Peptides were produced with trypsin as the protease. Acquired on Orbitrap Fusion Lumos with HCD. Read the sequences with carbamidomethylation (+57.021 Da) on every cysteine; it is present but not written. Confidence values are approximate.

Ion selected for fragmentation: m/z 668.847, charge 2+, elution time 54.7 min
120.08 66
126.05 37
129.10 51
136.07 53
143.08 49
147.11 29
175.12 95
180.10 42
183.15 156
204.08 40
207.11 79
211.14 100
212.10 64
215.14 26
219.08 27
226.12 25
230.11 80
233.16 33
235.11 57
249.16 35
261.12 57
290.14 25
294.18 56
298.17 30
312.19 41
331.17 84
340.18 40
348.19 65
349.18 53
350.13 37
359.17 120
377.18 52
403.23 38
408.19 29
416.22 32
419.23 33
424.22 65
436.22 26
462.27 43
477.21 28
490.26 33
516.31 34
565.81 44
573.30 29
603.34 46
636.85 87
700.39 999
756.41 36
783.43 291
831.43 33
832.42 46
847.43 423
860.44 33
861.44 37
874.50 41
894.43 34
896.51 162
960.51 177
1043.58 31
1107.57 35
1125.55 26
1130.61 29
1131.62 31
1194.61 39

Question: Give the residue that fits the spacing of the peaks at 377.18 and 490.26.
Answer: The gap comes to 113.08. The residue that fits is leucine or isoleucine (L/I), residue mass 113.08.

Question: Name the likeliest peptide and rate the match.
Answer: AASFIM[+15.9949]PSIIDR (0.99)

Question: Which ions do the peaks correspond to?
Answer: y1 175.12, y2 290.14, y3 403.23, y4 516.31, y5 603.34, y6 700.39, y7 847.43, y7++ 424.22, y8 960.51, y9 1107.57, y10 1194.61, b2 143.08, b3 230.11, b4 377.18, b5 490.26, y7-CH4SO 783.43, y8-CH4SO 896.51, y9-CH4SO 1043.58, y10-CH4SO 1130.61, b3-H2O 212.10, b4-H2O 359.17, b6-CH4SO 573.30, a4 349.18, a5 462.27, precursor-CH4SO++ 636.85, SF-CO internal 207.11, SF internal 235.11, IM[+15.9949] internal 261.12, PSI internal 298.17, SFI internal 348.19, FIM[+15.9949] internal 408.19, ASFI internal 419.23, imm. F 120.08, y10-CH4SO isotope 1131.62

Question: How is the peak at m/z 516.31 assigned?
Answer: mz=516.31; ion=y4; description=the last 4 residues (IIDR), charge 1+